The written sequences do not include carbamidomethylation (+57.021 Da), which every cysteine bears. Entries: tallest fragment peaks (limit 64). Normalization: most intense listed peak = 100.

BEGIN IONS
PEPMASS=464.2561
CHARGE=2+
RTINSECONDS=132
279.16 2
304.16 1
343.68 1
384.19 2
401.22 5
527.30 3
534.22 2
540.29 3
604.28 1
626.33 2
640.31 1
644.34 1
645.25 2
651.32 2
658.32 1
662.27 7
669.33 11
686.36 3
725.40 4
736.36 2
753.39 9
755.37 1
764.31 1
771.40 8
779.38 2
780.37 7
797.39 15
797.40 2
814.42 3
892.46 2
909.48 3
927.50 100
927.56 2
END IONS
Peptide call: IQERPER
Certainty: near certain
PTMs: none
Formula: C38H66N14O13
Precursor error: +4.6 ppm
Explained intensity: 78%
Backbone bonds with an ion: 6 of 6
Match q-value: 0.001
Stretches of unproven order: none
Annotation:
  279.16 y4++
  304.16 y2
  343.68 y5++
  384.19 y3-NH3
  401.22 y3
  527.30 b4
  540.29 y4-NH3
  669.33 y5-NH3
  686.36 y5
  725.40 a6
  736.36 b6-NH3
  753.39 b6
  797.39 y6-NH3
  814.42 y6
  927.50 parent

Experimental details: Species sampled: Adineta vaga. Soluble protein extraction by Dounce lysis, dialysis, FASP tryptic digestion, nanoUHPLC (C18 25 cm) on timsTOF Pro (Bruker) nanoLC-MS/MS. Sample conditions: material: whole animal soluble protein extract. Peptides were produced with trypsin as the protease. Spectrometer: timsTOF Pro.